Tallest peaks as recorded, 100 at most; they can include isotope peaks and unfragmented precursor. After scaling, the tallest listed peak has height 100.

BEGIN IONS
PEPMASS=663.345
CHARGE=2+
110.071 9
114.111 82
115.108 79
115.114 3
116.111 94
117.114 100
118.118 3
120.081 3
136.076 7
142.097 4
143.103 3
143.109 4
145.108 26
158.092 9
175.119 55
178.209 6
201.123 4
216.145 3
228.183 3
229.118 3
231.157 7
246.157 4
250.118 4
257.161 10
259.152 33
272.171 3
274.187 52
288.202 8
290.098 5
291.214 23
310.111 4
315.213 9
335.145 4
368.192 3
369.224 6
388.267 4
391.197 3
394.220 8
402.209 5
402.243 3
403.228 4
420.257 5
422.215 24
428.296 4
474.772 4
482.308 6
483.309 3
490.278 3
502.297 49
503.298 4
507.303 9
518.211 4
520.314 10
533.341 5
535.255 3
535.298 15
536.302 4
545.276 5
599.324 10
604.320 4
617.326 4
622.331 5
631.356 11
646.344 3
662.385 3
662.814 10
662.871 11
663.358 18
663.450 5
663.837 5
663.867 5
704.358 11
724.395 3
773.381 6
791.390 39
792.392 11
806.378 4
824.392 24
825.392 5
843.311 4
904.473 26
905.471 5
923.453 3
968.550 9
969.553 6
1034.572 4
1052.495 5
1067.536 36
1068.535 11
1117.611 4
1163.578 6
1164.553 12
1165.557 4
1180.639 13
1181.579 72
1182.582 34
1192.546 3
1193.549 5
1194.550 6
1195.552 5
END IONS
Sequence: [iTRAQ4plex]-NYLSSDVEVR
How sure: almost certain, 99%
Not ruled out: none found
Elemental formula: C54[13C]3H92N15[15N]O20
Bond coverage: 9 of 9
Taxon: Mus musculus
Precursor neutral mass: 1324.675 Da
Order taken from the database: none
Peak assignments: 114.111 -> reporter ion; 115.108 -> reporter ion; 115.114 -> reporter ion; 116.111 -> reporter ion; 117.114 -> reporter ion; 118.118 -> reporter ion+i; 136.076 -> imm(Y); 145.108 -> cleaved tag; 158.092 -> y1-NH3; 175.119 -> y1; 201.123 -> int(LS); 229.118 -> int(VE); 231.157 -> a1; 257.161 -> y2-NH3; 259.152 -> b1; 274.187 -> y2; 290.098 -> int(SSD); 394.220 -> a2; 403.228 -> y3; 422.215 -> b2; 502.297 -> y4; 503.298 -> y4+i; 507.303 -> a3; 535.298 -> b3; 536.302 -> b3+i; 604.320 -> b4-H2O; 617.326 -> y5; 622.331 -> b4; 704.358 -> y6; 773.381 -> y7-H2O; 791.390 -> y7; 792.392 -> y7+i; 806.378 -> b6-H2O; 824.392 -> b6; 825.392 -> b6+i; 904.473 -> y8; 905.471 -> y8+i; 923.453 -> b7; 1052.495 -> b8; 1067.536 -> y9; 1068.535 -> y9+i

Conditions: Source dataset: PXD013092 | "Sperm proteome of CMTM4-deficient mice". Material from Mus musculus was analysed. Recorded for this sample: material: sperm; itraq mix: Cmtm4 knockout and wild type. Protease used: trypsin. The instrument used was Q Exactive.